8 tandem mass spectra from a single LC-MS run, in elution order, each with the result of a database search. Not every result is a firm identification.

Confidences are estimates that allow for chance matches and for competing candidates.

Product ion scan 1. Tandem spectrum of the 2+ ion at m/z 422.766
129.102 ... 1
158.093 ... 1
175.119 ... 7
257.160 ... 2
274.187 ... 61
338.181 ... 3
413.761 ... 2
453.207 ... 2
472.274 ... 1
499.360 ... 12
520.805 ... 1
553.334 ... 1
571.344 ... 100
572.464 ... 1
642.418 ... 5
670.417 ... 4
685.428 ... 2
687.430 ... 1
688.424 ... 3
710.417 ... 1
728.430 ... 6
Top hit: no confident match
Measured neutral mass: 843.517 Da

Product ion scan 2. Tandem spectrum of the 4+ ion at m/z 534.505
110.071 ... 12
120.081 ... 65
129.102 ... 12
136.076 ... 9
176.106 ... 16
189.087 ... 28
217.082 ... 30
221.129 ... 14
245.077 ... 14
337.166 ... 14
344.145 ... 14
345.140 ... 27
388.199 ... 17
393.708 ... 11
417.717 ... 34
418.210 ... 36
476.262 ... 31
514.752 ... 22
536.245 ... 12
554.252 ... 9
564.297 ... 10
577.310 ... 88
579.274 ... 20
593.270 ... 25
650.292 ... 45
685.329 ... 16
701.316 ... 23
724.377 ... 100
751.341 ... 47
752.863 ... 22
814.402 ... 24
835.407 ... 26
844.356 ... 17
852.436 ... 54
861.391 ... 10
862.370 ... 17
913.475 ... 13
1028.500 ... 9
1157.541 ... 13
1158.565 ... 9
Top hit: KHGC(cam)AFLVDEVQTGGGC(pam)TGK
Confidence in the match: moderate, 70%
Measured neutral mass: 2133.991 Da
Peak assignments: {"120.081": "immonium F", "751.341": "y8", "650.292": "y7", "593.270": "y6", "814.402": "b7", "701.316": "b6", "514.752": "b9 2+", "579.274": "b10 2+", "862.370": "y9-NH3", "344.145": "int(VDE)", "1157.541": "b10", "913.475": "b8", "129.102": "y1-H2O", "536.245": "y5", "110.071": "immonium H", "861.391": "y9-H2O", "554.252": "b5", "1028.500": "b9"}

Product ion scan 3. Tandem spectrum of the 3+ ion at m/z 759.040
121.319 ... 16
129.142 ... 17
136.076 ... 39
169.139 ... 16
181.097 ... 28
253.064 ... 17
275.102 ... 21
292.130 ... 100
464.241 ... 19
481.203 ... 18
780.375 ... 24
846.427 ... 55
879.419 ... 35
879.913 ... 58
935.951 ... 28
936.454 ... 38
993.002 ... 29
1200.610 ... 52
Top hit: YQLIAQDNEPEKPVADSETK
Confidence in the match: strong, 90%
Formula: C98H155N25O37; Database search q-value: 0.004; Protein: Excitatory amino acid transporter 1 (Slc1a3, P24942); Organism: Rattus norvegicus; Measured neutral mass: 2274.098 Da
Peak assignments: {"292.130": "b2", "879.913": "y16 2+ isotope", "846.427": "y8", "1200.610": "y11", "136.076": "immonium Y", "936.454": "y17 2+ isotope", "879.419": "y16 2+", "935.951": "y17 2+", "275.102": "b2-NH3", "464.241": "y4"}

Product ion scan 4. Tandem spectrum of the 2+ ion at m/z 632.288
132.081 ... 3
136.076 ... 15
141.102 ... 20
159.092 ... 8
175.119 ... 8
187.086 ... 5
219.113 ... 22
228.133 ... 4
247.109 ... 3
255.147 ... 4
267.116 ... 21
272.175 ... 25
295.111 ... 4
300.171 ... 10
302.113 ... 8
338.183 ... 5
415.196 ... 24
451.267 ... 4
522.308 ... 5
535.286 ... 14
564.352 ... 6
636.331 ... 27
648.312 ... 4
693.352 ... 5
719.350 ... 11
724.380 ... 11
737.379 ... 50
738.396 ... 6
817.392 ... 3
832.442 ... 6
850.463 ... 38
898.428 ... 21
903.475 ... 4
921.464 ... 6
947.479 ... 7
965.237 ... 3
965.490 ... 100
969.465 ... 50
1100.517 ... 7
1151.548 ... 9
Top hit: YMAC(pam)C(cam)LLYR
Confidence in the match: strong, 90%
Formula: C55H86N14O14S3; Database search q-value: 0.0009; Measured neutral mass: 1262.561 Da
Peak assignments: {"969.465": "y7", "898.428": "y6", "267.116": "a2", "136.076": "immonium Y", "724.380": "y5", "175.119": "y1", "564.352": "y4", "338.183": "y2", "451.267": "y3", "295.111": "b2"}

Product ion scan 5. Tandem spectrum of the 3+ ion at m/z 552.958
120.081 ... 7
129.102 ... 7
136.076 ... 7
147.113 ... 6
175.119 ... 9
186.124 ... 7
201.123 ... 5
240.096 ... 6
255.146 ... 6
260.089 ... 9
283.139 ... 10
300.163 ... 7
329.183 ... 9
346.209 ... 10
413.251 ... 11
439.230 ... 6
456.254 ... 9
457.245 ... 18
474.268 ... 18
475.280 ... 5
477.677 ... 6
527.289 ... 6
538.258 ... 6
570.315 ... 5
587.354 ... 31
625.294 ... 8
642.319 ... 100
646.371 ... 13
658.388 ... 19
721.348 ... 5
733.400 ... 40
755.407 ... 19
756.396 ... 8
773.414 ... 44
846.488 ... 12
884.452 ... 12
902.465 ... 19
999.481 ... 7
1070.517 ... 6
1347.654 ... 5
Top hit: (cam)-NKLNDLEDALQQAK
Confidence in the match: weak, 50%
Not ruled out: NK(cam)LNDLEDALQQAK, very weak, 20%
Same sequence; the site is what is uncertain.
Measured neutral mass: 1655.852 Da
Peak assignments for the leading candidate: {"642.319": "b5", "773.414": "y7", "587.354": "y5", "902.465": "y8", "658.388": "y6", "755.407": "b6", "474.268": "y4", "457.245": "y4-NH3", "884.452": "b7", "413.251": "b3", "346.209": "y3", "283.139": "b2-NH3", "329.183": "y3-NH3", "456.254": "y4-H2O", "625.294": "b5-NH3", "756.396": "y7-NH3", "999.481": "b8", "300.163": "b2", "129.102": "y1-H2O", "147.113": "y1", "1070.517": "b9", "527.289": "b4", "255.146": "b4-H2O 2+", "201.123": "y2-NH3", "570.315": "y5-NH3"}

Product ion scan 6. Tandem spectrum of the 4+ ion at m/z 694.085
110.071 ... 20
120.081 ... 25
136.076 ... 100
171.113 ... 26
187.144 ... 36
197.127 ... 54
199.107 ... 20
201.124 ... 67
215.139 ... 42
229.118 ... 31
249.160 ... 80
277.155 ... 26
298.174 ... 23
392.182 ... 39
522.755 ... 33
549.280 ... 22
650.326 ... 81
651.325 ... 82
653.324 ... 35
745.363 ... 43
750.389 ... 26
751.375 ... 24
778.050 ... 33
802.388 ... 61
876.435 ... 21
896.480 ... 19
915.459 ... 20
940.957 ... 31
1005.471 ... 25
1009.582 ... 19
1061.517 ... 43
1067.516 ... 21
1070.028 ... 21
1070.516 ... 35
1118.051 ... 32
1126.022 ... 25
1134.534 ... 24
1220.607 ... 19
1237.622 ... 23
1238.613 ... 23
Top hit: YLDLEEEADNTHAFDLGQNHSIIK via the M+1 peak
Confidence in the match: strong, 90%
Formula: C121H182N32O43; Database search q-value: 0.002; Protein: BAG family molecular chaperone regulator 5 (Bag5, Q5QJC9); Organism: Rattus norvegicus; Measured neutral mass: 2772.311 Da (M+1 peak)
Peak assignments: {"136.076": "immonium Y", "249.160": "a2", "392.182": "b3", "187.144": "y3 2+", "940.957": "y17 2+", "277.155": "b2", "1005.471": "y18 2+", "1126.022": "y20-NH3 2+", "120.081": "immonium F", "1134.534": "y20 2+", "1070.028": "y19 2+", "110.071": "immonium H", "1009.582": "y9", "896.480": "y8"}

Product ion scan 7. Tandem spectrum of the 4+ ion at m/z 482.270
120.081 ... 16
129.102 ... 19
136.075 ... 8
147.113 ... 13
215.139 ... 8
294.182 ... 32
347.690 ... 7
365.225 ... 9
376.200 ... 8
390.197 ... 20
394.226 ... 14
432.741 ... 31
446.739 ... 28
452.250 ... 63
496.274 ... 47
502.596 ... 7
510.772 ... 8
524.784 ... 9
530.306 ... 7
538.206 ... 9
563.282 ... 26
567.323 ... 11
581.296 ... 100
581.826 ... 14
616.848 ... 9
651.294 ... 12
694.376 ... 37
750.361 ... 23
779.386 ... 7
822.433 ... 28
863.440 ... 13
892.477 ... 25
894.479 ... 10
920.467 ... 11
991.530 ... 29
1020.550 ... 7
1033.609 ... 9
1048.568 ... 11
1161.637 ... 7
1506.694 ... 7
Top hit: KIPHE(me)C(cam)LVIGALESAFK
Confidence in the match: moderate, 65%
Not ruled out: K(me)IPHEC(cam)LVIGALESAFK, very weak, 20%
Same sequence; the site is what is uncertain.
Protein: Protein phosphatase 1H (Ppm1h, Q5M821); Organism: Rattus norvegicus; Measured neutral mass: 1925.051 Da
Peak assignments for the leading candidate: {"581.296": "y5", "452.250": "y4", "496.274": "b8 2+", "694.376": "y6", "294.182": "y2", "991.530": "b8", "822.433": "y8", "446.739": "b7 2+", "563.282": "y5-H2O", "892.477": "b7", "750.361": "int(PHE(me)C(cam)LV)", "390.197": "b6 2+", "129.102": "y1-H2O", "120.081": "immonium F", "147.113": "y1", "651.294": "int(PHE(me)C(cam)L)", "616.848": "b11 2+", "365.225": "y3", "538.206": "int(PHE(me)C(cam))", "1161.637": "b10", "347.690": "y6 2+", "779.386": "b6"}

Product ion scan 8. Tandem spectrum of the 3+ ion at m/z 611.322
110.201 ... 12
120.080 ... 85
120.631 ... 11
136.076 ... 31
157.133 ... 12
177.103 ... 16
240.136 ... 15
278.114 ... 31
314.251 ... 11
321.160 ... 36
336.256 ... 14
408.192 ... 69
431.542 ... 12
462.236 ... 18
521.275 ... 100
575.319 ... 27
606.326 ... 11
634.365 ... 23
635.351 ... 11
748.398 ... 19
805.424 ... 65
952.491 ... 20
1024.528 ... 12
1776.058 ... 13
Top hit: ALYNIFSAFGNILSC(pam)K
Confidence in the match: weak, 40%
Measured neutral mass: 1830.944 Da
Peak assignments: {"521.275": "y4", "120.080": "immonium F", "408.192": "y3", "805.424": "y7", "321.160": "y2", "278.114": "int(YN)", "136.076": "immonium Y", "575.319": "b5", "634.365": "y5", "952.491": "y8", "748.398": "y6", "462.236": "b4", "157.133": "a2"}

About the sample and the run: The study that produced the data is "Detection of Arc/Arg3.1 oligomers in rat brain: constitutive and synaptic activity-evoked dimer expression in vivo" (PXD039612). Sample species: Rattus norvegicus. Protease used: trypsin. Acquired on Orbitrap Exploris 480 with HCD.